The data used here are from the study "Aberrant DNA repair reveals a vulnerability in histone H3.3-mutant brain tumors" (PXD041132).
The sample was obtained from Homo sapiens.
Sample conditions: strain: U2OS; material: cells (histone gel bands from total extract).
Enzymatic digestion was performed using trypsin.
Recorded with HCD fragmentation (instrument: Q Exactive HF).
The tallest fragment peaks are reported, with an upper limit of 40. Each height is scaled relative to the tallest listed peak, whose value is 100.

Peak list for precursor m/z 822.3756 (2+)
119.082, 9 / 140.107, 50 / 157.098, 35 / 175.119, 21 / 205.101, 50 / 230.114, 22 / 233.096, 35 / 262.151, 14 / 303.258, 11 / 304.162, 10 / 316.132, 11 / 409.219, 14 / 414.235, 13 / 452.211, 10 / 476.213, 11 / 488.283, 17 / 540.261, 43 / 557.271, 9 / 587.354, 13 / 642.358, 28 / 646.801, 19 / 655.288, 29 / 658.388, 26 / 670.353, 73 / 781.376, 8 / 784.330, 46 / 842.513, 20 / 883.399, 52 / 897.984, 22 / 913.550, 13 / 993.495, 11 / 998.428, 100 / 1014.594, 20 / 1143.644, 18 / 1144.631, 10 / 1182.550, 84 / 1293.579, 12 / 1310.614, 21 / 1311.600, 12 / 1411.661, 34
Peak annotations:
175.119 → y1 +R
262.151 → y2 +S
409.219 → y3 +F
540.261 → y4 +M
655.288 → y5 +D
784.330 → y6 +E
883.399 → y7 +V
998.428 → y8 +D
1182.550 → y9 +K[Propionyl]
1310.614 → y10 +Q
1411.661 → y11 +T
233.096 → b2 +TM
1293.579 → y10-NH3
646.801 → y10-H2O^2
316.132 → b3-H2O
205.101 → a2
230.114 → internal TQ
414.235 → internal TQK[Propionyl]
Peptide: TMTQK[Propionyl]DVEDMFSR
Conf.: probable, 90%
Elemental formula: C68H110N18O25S2; Calculated mass: 1642.7331 Da; Explained intensity: 59%; Bonds covered: 11 of 12; Protein: ELAV-like protein 1 (ELAVL1, Q15717); Residues: 116-128; Protein's organism: Homo sapiens; Measured neutral mass: 1642.737 Da; Stretches of unproven order: T1-M2